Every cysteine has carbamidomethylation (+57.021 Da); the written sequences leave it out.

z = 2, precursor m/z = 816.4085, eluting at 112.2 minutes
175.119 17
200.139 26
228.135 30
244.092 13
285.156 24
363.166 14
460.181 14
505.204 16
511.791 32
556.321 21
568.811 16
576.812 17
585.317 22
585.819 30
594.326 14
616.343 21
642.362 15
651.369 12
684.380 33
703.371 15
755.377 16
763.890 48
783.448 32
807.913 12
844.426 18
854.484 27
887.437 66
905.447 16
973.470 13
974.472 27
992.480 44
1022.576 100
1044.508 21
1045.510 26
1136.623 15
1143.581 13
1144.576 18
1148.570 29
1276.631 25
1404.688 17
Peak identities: y1 at 175.119 | y6 at 616.343 | y7 at 703.371 | y8 at 905.447 | y9 at 992.480 | y11 at 1148.570 | y13 at 1276.631 | y15 at 1404.688 | b2 at 228.135 | b3 at 285.156 | y8-H2O at 887.437 | y9-H2O at 974.472 | a2 at 200.139
Best match: NLGAGAGVSW[Oxidation]SPSSGLR
Probability: 0.90
Formula: C69H110N22O24 | Calculated mass: 1630.8063 Da | Intensity explained: 36% | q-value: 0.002

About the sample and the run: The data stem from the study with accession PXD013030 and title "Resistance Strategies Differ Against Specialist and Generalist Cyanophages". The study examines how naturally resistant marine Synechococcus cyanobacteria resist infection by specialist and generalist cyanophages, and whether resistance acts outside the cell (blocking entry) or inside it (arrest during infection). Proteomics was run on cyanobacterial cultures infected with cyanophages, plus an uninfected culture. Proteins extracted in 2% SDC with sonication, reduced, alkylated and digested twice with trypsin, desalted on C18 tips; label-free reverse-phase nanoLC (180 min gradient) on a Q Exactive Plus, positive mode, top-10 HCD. Sample conditions: organism: Synechococcus; treatment: cyanophage infection. Proteolysis: trypsin. The experiment used HCD for fragmentation.